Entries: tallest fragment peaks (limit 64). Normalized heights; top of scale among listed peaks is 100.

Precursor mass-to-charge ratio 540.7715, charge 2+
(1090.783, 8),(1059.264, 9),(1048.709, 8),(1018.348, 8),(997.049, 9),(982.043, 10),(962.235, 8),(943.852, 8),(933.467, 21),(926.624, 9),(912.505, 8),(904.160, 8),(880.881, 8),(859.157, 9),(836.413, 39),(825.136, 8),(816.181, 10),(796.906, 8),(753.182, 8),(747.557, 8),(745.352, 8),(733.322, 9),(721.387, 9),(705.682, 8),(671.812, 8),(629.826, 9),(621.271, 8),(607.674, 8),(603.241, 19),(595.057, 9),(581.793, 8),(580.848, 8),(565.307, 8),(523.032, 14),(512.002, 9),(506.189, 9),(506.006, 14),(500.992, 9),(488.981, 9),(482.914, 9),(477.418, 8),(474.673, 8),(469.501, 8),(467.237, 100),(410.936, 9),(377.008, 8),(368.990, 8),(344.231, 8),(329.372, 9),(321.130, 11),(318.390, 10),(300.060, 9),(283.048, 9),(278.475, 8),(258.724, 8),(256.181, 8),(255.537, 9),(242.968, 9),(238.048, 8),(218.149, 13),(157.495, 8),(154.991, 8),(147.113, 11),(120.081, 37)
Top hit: FPDENFIAK
ID confidence: fairly high, 95%
PTMs: none | Elemental formula: C51H73N11O15 | Precursor mass error: -0.3 ppm | Share of listed intensity explained: 35% | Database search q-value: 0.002 | From protein: Peptidyl-prolyl cis-trans isomerase (CHLRE_12g533800v5, A8IVQ7) | Organism: Chlamydomonas reinhardtii | Observed mass: 1079.528 Da | Residues the ladder does not order: E4-N5, F6-I7
What each peak is: {"120.081": "imm(F)", "147.113": "y1", "218.149": "y2", "467.237": "y8^2", "506.189": "internal-DENF", "603.241": "b5", "721.387": "y6", "836.413": "y7", "933.467": "y8"}

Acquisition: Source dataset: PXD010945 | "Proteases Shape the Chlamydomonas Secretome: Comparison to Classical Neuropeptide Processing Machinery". Species: Chlamydomonas reinhardtii. Sample details: material: soluble secretome of mating gametes; extract: SDS-PAGE gel slice, tryptic digest. The protease used was trypsin. Instrument of acquisition: Orbitrap Fusion.